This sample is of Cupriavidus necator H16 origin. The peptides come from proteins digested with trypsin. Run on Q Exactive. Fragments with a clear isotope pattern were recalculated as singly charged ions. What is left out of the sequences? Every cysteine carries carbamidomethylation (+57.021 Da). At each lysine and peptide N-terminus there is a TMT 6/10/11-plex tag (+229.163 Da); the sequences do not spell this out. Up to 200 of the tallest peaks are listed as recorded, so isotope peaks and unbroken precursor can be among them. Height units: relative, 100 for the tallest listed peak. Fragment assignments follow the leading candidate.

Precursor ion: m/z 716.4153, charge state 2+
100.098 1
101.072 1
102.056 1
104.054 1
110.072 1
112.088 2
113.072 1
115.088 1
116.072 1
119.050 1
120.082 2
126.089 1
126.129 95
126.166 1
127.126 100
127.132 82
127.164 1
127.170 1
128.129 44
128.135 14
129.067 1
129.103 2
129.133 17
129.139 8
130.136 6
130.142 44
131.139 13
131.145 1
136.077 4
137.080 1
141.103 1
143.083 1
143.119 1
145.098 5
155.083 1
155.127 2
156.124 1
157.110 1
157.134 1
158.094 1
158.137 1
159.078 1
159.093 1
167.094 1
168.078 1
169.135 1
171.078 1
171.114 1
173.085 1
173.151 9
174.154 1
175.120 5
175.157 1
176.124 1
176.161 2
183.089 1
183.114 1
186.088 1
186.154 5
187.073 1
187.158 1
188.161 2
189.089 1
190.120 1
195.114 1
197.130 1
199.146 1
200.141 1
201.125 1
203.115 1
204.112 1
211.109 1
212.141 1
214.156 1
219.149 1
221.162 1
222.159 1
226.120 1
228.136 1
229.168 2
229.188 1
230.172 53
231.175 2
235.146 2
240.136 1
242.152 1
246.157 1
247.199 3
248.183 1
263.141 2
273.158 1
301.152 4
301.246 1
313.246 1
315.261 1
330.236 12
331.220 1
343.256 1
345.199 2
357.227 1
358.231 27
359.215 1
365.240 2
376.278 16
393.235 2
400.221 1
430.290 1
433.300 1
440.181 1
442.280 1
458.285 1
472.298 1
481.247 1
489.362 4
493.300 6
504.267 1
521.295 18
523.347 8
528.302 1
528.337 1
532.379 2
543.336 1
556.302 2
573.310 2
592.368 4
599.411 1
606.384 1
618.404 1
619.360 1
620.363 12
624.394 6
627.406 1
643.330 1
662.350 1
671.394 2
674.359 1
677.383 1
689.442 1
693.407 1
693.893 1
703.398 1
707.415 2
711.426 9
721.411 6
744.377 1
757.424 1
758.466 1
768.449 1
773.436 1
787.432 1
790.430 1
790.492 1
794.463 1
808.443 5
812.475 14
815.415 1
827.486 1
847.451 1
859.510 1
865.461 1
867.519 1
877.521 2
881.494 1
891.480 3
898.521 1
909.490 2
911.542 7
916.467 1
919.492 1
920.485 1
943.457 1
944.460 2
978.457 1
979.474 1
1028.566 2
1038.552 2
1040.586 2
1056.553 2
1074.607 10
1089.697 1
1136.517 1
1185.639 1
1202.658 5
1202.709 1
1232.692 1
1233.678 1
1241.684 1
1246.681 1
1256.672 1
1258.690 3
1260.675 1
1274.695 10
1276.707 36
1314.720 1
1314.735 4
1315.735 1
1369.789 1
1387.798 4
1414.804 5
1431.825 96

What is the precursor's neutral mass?
Neutral mass: 1430.816 Da; formula: (m/z − 1.00728) × 2.

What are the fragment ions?
101.07 = immonium Q | 120.08 = immonium F | 126.13 = reporter ion | 127.13 = reporter ion | 127.13 = reporter ion | 128.13 = reporter ion | 128.14 = reporter ion | 129.13 = reporter ion | 129.14 = reporter ion | 130.14 = reporter ion | 130.14 = reporter ion | 131.14 = reporter ion | 131.15 = reporter ion | 136.08 = immonium Y | 137.08 = immonium Y iso1 | 230.17 = intact tag | 231.18 = intact tag iso1 | 330.24 = a1 | 358.23 = b1 | 376.28 = y1 | 493.30 = a2 | 504.27 = b2-NH3 | 521.30 = b2 | 523.35 = y2 | 592.37 = a3 | 606.38 = y3-H2O | 620.36 = b3 | 624.39 = y3 | 703.40 = b4-H2O | 707.42 = p-H2O(2+) | 711.43 = y4 | 721.41 = b4 | 790.43 = b5-H2O | 794.46 = y5-H2O | 808.44 = b5 | 812.48 = y5 | 881.49 = a6 | 891.48 = b6-H2O | 909.49 = b6 | 911.54 = y6 | 1028.57 = a7 | 1038.55 = b7-H2O | 1056.55 = b7 | 1074.61 = y7 | 1431.83 = p

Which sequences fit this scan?
QYVTSTFK (0.99)